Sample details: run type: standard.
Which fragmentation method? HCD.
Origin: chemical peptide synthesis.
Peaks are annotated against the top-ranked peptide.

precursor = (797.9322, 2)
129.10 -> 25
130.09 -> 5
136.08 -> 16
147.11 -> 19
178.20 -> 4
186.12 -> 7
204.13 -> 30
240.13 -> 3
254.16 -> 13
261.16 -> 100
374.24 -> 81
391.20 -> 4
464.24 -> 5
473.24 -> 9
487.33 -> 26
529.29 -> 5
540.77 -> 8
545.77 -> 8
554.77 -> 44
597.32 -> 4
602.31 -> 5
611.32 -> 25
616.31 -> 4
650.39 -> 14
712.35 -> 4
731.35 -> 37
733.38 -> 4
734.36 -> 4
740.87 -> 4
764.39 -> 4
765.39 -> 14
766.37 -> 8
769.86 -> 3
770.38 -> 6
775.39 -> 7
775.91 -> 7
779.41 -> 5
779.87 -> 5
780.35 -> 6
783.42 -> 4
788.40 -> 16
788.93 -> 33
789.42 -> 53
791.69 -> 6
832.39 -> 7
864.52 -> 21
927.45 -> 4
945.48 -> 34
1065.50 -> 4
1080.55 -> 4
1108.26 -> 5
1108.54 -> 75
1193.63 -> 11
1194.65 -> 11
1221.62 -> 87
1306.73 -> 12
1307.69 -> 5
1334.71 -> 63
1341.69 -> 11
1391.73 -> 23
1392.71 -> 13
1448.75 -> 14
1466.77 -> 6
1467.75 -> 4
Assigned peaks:
mz,ion
147.11,y1
204.13,y2
261.16,y3
374.24,y4
487.33,y5
650.39,y6
864.52,y8
1194.65,y11
1341.69,y12
254.16,b2
529.29,b4
616.31,b5
731.35,b6
832.39,b7
945.48,b8
473.24,b8^2
1108.54,b9
554.77,b9^2
1221.62,b10
611.32,b10^2
1334.71,b11
1391.73,b12
1448.75,b13
129.10,y1-H2O
130.09,y1-NH3
186.12,y2-H2O
464.24,b8-H2O^2
545.77,b9-H2O^2
602.31,b10-H2O^2
1193.63,a10
788.93,precursor-H2O^2
789.42,precursor-NH3^2
136.08,Imm-Y
Candidate: PRFQSDTLYIIGGK
Probability: 99%
Other possibilities: none found
Monoisotopic mass: 1593.8515 Da
Precursor error: -1.0 ppm
Cleavages seen: 12 of 13
Precursor neutral mass: 1593.850 Da
Residues whose order the peaks leave open: P1-R2